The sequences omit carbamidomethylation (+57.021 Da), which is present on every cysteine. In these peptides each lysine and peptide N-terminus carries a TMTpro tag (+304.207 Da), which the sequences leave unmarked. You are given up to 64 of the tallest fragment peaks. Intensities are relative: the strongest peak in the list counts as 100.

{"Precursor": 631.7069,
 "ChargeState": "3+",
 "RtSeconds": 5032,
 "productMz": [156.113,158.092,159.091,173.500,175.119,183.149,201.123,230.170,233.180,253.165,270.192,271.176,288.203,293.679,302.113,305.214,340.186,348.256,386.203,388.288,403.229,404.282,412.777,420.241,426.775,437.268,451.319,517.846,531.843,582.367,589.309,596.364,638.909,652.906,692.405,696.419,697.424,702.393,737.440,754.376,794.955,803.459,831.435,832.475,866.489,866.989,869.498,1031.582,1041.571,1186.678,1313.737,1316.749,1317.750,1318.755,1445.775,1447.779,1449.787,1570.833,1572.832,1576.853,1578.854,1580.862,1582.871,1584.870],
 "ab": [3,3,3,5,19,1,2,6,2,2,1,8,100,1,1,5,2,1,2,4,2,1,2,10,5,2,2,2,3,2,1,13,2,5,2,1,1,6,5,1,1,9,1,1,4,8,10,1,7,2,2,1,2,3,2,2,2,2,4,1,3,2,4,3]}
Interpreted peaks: 288.203 = y2+; 175.119 = y1+; 596.364 = b5++; 420.241 = b1+; 803.459 = b8++; 271.176 = y2-NH3+; 1041.571 = y8+; 702.393 = y5+; 737.440 = y9++; 426.775 = b2++; 652.906 = b6++; 305.214 = intact tag; 158.092 = y1-NH3+; 531.843 = b4++; 159.091 = imm. W; 340.186 = internal-PLE; 403.229 = y3+; 386.203 = y3-NH3+; 831.435 = y6+; 589.309 = y4+; 754.376 = internal-PLELWD; 302.113 = internal-WD; 270.192 = y2-H2O+
Matches:
* DKPLELWDIR - 0.99
Mods: only the fixed ones | Bonds covered: 8 of 9 | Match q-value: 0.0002 | Residues whose order the peaks leave open: P3-L4

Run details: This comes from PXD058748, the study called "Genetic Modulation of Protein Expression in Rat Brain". The origin of the sample is Rattus norvegicus. The enzyme used for digestion was trypsin. MS2 spectra: HCD, acquired on Orbitrap Fusion.